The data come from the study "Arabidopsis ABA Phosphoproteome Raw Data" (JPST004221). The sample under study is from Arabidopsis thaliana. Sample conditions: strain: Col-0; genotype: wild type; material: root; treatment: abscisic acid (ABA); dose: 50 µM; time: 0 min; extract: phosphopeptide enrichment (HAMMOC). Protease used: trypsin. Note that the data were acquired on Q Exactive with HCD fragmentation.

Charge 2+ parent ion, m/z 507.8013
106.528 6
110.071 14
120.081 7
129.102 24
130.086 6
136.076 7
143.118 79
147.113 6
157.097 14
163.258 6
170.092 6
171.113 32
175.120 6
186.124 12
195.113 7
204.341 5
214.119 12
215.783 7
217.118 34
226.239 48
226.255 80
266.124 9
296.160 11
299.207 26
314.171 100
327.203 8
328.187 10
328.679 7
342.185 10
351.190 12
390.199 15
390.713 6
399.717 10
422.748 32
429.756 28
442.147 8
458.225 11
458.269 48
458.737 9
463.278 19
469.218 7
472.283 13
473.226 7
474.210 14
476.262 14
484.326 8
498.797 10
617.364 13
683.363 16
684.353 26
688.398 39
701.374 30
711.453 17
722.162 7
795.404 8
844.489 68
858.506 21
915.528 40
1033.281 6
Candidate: VAVGALLSER - 0.98
Modified residues: none
Precursor error: +1.1 ppm
Bonds covered: 5 of 9
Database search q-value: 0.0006
Precursor neutral mass: 1013.588 Da
Ions assigned:
| m/z | ion |
|---|---|
| 143.118 | a2 |
| 171.113 | b2 |
| 175.120 | y1 |
| 299.207 | a4 |
| 327.203 | b4 |
| 422.748 | y8++ |
| 458.269 | y9++ |
| 498.797 | p-H2O++ |
| 617.364 | y5 |
| 688.398 | y6 |
| 844.489 | y8 |
| 915.528 | y9 |